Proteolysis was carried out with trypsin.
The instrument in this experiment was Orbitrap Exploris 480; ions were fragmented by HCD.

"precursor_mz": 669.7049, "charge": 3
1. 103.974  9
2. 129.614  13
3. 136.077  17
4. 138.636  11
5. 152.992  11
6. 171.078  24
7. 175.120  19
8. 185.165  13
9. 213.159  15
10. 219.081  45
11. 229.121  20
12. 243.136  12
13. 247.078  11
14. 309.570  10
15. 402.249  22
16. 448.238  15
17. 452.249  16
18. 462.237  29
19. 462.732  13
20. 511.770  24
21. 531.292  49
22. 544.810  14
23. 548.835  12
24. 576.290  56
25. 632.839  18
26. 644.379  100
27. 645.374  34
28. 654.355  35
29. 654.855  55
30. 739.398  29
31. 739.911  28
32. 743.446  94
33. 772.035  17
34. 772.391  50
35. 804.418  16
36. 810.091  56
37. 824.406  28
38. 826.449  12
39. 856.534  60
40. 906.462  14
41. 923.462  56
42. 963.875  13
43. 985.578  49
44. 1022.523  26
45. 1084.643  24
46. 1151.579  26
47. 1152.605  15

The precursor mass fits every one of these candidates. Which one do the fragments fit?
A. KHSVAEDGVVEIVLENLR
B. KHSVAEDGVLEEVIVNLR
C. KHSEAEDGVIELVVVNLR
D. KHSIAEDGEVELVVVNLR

A
The counts of b and y ions that match are 15 for A, 6 for B, 2 for C and 2 for D.

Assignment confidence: 99%
What each peak is: y1 at 175.12 | y3 at 402.25 | y4 at 531.29 | y5 at 644.38 | y6 at 743.45 | y7 at 856.53 | y8 at 985.58 | y9 at 1084.64 | b8 at 824.41 | b9 at 923.46 | b9++ at 462.24 | b10++ at 511.77 | b11 at 1151.58 | b11++ at 576.29 | b12++ at 632.84 | internal IV-CO at 185.17 | internal IV at 213.16 | internal VE at 229.12 | internal EI at 243.14